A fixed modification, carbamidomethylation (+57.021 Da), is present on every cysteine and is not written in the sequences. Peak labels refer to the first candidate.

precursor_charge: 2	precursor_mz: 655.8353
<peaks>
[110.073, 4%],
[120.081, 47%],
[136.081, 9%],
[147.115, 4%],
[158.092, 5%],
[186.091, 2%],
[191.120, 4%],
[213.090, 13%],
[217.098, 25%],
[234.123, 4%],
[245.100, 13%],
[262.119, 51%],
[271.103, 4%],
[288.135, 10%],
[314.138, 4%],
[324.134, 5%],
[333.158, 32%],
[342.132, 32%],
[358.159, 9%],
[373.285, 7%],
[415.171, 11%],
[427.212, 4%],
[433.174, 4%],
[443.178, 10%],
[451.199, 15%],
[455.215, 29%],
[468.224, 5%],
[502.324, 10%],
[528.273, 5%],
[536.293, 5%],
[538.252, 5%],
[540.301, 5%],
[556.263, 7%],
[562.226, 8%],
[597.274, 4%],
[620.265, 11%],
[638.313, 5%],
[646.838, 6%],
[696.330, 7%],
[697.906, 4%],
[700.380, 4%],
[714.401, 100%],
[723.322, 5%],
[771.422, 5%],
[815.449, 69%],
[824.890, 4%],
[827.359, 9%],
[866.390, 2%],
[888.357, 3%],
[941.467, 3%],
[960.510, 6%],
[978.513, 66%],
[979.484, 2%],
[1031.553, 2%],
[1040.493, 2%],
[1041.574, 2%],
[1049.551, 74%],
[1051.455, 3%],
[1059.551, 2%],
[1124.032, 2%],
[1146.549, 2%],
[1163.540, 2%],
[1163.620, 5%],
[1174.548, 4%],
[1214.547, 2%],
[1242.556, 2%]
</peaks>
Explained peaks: 120.081 [imm F], 147.115 [y(1)], 234.123 [a(2)], 262.119 [b(2)], 333.158 [b(3)], 342.132 [PDE internal], 358.159 [DEL internal], 373.285 [y(3)], 443.178 [TPDE internal], 455.215 [PDEL internal], 502.324 [y(4)], 597.274 [b(5)], 646.838 [p-H2O++], 714.401 [y(6)], 815.449 [y(7)], 960.510 [y(8)-H2O], 978.513 [y(8)], 1031.553 [y(9)-H2O], 1049.551 [y(9)], 1146.549 [b(10)-H2O]
Likeliest peptide: FNAYTPDELIK (0.99)
Chemical formula: C61H91N13O19
Theoretical neutral mass: 1309.6554 Da
Precursor error: +0.5 ppm
Explained intensity: 68%
Cleavages seen: 7 of 10
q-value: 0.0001
Observed mass: 1309.656 Da

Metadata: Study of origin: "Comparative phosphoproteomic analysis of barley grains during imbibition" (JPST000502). Experimental condition: organism: Hordeum vulgare; strain: Golden Promise; material: embryo; extract: phosphopeptide enrichment (HAMMOC, titania). The protease here was trypsin. The mass spectrometer used for acquisition was TripleTOF 5600.